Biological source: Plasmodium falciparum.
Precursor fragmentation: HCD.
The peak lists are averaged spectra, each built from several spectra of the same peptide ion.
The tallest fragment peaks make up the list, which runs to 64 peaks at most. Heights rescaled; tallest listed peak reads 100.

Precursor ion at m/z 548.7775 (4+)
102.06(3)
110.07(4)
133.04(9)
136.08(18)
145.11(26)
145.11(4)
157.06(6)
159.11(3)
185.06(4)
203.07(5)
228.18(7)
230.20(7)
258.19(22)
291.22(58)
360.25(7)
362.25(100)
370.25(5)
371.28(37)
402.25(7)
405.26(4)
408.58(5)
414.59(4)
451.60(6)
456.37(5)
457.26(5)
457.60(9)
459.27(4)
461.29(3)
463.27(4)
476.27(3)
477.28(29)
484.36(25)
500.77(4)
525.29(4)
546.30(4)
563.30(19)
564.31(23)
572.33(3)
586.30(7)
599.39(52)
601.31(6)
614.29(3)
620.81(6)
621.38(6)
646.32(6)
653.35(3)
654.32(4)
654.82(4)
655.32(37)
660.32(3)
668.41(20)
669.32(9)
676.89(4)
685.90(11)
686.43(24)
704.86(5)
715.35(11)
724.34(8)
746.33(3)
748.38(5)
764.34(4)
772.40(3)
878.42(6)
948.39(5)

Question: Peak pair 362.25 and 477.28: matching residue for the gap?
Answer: The spacing of 115.03 matches aspartate (D), whose residue mass is 115.03.

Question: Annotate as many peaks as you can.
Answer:
mz,ion
291.22,y1+
362.25,y2+
477.28,y3+
564.31,y4+
724.34,y5+
563.30,y7++
620.81,y8++
258.19,b1+
371.28,b2+
484.36,b3+
599.39,b4+
686.43,b5+
459.27,y3-H2O+
546.30,y4-H2O+
655.32,y9-H3PO4++
704.86,y10-H3PO4++
748.38,y11-H3PO4++
668.41,b5-H2O+
621.38,b9-H3PO4++
685.90,b10-H3PO4++
230.20,a1+
456.37,a3+
185.06,DS-H2O internal
203.07,DS internal
402.25,K[+144.1021]E internal
102.06,immonium E
133.04,immonium C(cam)
145.11,intact tag

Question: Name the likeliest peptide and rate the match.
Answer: [+144.1021]-IILDSVS[+79.9663]DK[+144.1021]EC[+57.0215]SDAK[+144.1021]
Confidence: confident
Next best: none in contention

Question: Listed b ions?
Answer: b1, b2, b3, b4 and b5.

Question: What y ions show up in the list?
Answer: y1, y2, y3, y4, y5, y7 and y8.